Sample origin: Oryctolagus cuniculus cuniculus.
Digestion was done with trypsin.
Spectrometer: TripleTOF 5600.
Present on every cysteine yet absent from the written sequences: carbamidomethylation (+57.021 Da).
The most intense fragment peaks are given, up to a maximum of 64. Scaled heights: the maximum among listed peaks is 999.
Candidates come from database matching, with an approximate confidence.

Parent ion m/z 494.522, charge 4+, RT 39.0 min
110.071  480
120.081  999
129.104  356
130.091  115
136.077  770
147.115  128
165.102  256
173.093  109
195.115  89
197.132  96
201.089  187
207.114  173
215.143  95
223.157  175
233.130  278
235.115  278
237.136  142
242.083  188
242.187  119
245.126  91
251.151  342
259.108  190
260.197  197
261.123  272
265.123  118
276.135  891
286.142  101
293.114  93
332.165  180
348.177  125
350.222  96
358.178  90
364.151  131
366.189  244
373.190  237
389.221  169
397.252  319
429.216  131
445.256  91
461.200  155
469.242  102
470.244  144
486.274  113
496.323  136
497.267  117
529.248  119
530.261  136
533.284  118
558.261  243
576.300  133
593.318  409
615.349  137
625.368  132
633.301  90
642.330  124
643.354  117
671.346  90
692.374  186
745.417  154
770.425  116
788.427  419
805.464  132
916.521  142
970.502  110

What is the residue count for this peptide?
A total of 16 residues.

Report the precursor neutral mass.
Computed: 1974.059 Da. Method: (m/z − 1.00728) × 4.

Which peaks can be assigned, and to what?
110.071	imm. H
120.081	imm. F
129.104	y1-H2O+
136.077	imm. Y
147.115	y1+
173.093	int(AE-CO)
201.089	int(AE)
223.157	int(HL-CO)
233.130	int(PY-CO)
237.136	int(VH)
242.187	y2-H2O+
251.151	int(HL)
259.108	b2-NH3+
260.197	y2+
261.123	int(PY)
276.135	b2+
293.114	int(YE)
350.222	int(VHL)
358.178	int(PPY)
364.151	int(YAE)
389.221	b3+
397.252	y3+
429.216	int(PPYA)
461.200	int(PYAE)
469.242	b4-NH3+
486.274	b4+
496.323	y4+
497.267	y12+++
615.349	y10++
625.368	y5+
745.417	y12++
770.425	y6-H2O+
788.427	y6+
916.521	y7+

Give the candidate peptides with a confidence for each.
FQIPPYAELKYEVHLK
Match probability: 99%

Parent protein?
Peptidyl-prolyl cis-trans isomerase FKBP4 (FKBP4, P27124), residues 235 to 250.